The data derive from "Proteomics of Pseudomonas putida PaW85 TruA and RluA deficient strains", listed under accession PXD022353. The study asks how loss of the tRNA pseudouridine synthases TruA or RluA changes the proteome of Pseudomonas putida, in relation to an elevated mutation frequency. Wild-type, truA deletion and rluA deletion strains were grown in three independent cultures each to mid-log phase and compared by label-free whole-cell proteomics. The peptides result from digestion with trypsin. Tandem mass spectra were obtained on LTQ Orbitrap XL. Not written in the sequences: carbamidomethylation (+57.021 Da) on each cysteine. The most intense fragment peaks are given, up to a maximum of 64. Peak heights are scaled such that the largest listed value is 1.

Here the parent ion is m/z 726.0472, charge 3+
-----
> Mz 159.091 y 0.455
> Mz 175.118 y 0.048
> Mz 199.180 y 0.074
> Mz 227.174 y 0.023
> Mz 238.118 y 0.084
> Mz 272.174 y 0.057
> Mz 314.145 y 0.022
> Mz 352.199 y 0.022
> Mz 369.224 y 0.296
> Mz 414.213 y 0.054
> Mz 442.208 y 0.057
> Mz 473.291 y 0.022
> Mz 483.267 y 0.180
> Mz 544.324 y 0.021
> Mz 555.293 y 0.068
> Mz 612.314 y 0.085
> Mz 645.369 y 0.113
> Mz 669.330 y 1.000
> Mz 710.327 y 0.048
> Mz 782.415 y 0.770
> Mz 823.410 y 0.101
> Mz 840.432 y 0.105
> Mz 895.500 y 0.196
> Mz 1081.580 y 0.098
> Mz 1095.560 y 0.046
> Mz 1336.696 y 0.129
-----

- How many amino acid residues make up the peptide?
  Residues: 20.

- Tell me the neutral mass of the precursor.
  In daltons, 2175.120, from (m/z − 1.00728) × 3.

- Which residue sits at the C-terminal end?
  Arginine [R].

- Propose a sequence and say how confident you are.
  NAQGWVALPSAWILGENPPR, probability 99%

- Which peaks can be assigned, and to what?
  669.33 = y6+, 782.42 = y7+, 159.09 = immonium W, 369.22 = y3+, 895.50 = y8+, 483.27 = y4+, 1336.70 = y12+, 840.43 = b8+, 823.41 = b8-NH3+, 1081.58 = y9+, 612.31 = y5+, 199.18 = internal IL-CO, 555.29 = internal PSAWI, 442.21 = internal PSAW, 272.17 = y2+, 414.21 = internal GWVA, 175.12 = y1+, 710.33 = b7-NH3+, 1095.56 = b11+, 227.17 = internal IL, 352.20 = y3-NH3+, 314.15 = b3+